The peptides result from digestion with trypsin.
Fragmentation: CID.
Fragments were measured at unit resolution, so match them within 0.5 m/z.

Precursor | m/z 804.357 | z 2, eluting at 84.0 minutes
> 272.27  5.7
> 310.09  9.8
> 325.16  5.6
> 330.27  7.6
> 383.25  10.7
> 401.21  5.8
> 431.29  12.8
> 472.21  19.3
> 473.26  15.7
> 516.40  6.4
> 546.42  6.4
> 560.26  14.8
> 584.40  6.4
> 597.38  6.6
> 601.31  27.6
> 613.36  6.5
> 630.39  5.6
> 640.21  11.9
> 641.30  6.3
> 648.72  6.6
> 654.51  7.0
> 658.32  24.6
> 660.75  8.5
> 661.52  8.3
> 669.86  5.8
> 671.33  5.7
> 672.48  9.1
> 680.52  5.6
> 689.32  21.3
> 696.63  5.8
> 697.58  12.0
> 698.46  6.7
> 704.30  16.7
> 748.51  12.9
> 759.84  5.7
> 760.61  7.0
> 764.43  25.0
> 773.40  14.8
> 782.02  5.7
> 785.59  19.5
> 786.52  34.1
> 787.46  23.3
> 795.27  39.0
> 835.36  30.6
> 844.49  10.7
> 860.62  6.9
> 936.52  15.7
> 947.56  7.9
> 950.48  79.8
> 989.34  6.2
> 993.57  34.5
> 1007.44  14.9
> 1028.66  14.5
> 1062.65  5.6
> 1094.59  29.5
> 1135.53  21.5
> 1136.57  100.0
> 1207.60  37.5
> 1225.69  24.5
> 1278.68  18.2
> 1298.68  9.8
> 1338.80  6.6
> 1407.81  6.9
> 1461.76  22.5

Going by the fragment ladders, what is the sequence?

The precursor, m/z 804.357 with charge state 2+, has neutral mass 1606.699 Da.

For the y series, read from the C-terminus and start from water plus a proton (19.018):
y2 310.09: +291.07 = a gap consistent with C(+57.02) + M, or K/Q + Y
y3 473.26: +163.17 = Y
y4 601.31: +128.05 = K/Q
y5 764.43: +163.12 = Y
y6 835.36: +70.93 = A
y7 950.48: +115.12 = D
y8 1136.57: +186.09 = W
y9 1207.60: +71.03 = A
y10 1278.68: +71.08 = A
y11 1407.81: +129.13 = E
MH+ exceeds the last y ion by 199.90, corresponding to a gap consistent with A + E, or L/I + S, or T + V

b ladder from the N-terminus, baseline proton = 1.007:
b? 330.27: +329.26 = a stretch of undetermined residues
b? 401.21: +70.94 = A
b? 472.21: +71.00 = A
b? 658.32: +186.11 = W
b? 773.40: +115.08 = D
b? 844.49: +71.09 = A
b? 1007.44: +162.95 = Y
b? 1135.53: +128.09 = K/Q
b? 1298.68: +163.15 = Y
b? 1461.76: +163.08 = Y
The last b ion falls 127.94 short of MH+ minus water, which corresponds to K/Q

So far the sequence reads [gap 199.90]EAAWDAY(K/Q)YY(K/Q), with masses in place of the unread parts.

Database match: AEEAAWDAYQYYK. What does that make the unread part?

199.90 = AE (calculated 200.080)
Whole peptide: calculated 1606.694 Da, measured 1606.699.

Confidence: 0.99
Matched peaks: 310.09 y2, 330.27 b3, 383.25 b4-H2O, 401.21 b4, 472.21 b5, 473.26 y3, 584.40 y4-NH3, 601.31 y4, 630.39 a6, 640.21 y10++ or b6-H2O, 658.32 b6, 704.30 y11++, 759.84 y12-H2O++, 764.43 y5, 773.40 b7, 795.27 prec-H2O++, 835.36 y6, 844.49 b8, 950.48 y7, 989.34 b9-H2O, 1007.44 b9, 1135.53 b10, 1136.57 y8, 1207.60 y9, 1278.68 y10, 1298.68 b11, 1407.81 y11, 1461.76 b12